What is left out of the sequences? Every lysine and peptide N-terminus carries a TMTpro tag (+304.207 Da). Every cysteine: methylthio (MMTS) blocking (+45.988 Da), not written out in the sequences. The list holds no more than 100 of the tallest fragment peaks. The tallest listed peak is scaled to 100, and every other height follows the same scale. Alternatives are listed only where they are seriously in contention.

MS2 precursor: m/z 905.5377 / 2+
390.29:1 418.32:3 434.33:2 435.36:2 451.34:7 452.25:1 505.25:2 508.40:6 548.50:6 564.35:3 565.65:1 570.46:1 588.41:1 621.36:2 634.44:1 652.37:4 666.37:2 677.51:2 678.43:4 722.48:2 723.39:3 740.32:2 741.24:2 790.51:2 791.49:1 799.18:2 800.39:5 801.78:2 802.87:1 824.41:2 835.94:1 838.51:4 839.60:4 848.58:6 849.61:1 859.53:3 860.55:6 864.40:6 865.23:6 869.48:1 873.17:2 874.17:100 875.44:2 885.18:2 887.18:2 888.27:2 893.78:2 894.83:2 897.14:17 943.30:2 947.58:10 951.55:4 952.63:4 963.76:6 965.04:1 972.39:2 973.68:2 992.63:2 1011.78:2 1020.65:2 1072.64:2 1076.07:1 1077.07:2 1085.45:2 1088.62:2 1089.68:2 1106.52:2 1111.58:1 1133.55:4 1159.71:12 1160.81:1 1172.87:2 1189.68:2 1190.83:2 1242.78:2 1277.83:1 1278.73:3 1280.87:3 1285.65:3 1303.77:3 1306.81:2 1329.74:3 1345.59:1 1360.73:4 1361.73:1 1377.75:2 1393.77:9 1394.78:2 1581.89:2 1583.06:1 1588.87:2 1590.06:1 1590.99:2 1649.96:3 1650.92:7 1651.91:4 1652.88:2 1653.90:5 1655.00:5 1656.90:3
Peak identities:
m/z 451.34: y1
m/z 452.25: y1 M+1
m/z 505.25: b2
m/z 508.40: y2
m/z 564.35: a3
m/z 621.36: y3
m/z 838.51: b5
m/z 859.53: y5
m/z 951.55: b6
Proposed sequence: EASFVLHTIGK
ID confidence: 90%
Other contenders: -
Chemical formula: C71[13C]14H138N16[15N]4O22
Calculated mass: 1809.0646 Da
Share of listed intensity explained: 8%
Protein: Ribosomal protein S6 kinase alpha-1 (RPS6KA1, Q15418)
Location: 511-521
Observed mass: 1809.061 Da
Order not shown by the fragments: E1-A2, S3-V5, H7-T8

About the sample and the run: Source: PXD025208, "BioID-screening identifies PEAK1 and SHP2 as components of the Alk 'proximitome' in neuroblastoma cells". Source organism: Homo sapiens. Experimental condition: strain: neuroblastoma cell line expressing inducible ALK-BirA*; material: cells; extract: streptavidin pull-down of biotinylated proteins. The protein sample was treated with trypsin for digestion. Instrument and fragmentation method: Orbitrap Fusion Lumos, CID. The fragment scans are low resolution (about ±0.5 m/z).